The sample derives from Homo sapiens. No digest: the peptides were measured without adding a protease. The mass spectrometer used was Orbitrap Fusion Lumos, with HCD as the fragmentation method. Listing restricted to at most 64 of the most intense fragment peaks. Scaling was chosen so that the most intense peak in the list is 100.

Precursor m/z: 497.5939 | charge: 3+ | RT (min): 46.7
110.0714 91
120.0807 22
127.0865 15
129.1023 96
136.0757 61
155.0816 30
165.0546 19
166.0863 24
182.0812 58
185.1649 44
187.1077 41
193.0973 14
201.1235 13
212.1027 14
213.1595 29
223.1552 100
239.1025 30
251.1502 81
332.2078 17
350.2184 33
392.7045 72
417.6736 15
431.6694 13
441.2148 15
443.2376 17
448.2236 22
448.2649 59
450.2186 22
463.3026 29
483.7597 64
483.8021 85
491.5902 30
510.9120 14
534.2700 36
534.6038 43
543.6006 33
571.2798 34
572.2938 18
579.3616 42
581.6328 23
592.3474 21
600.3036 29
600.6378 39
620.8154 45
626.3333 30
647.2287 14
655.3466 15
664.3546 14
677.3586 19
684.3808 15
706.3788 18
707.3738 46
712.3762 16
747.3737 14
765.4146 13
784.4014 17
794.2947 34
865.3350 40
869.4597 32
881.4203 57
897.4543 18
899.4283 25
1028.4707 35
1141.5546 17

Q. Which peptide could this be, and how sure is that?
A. HIVLEDGTKMKGY
Assignment confidence: 0.99

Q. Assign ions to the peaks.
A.
* 182.0812 = y1
* 239.1025 = y2
* 626.3333 = y5
* 784.4014 = y7
* 392.7045 = y7++
* 899.4283 = y8
* 450.2186 = y8++
* 1028.4707 = y9
* 1141.5546 = y10
* 571.2798 = y10++
* 620.8154 = y11++
* 677.3586 = y12++
* 251.1502 = b2
* 350.2184 = b3
* 463.3026 = b4
* 592.3474 = b5
* 707.3738 = b6
* 655.3466 = b12++
* 881.4203 = y8-H2O
* 441.2148 = y8-H2O++
* 332.2078 = b3-H2O
* 223.1552 = a2
* 491.5902 = parent-H2O+++
* 185.1649 = internal IV-CO
* 213.1595 = internal IV
* 110.0714 = H immonium
* 136.0757 = Y immonium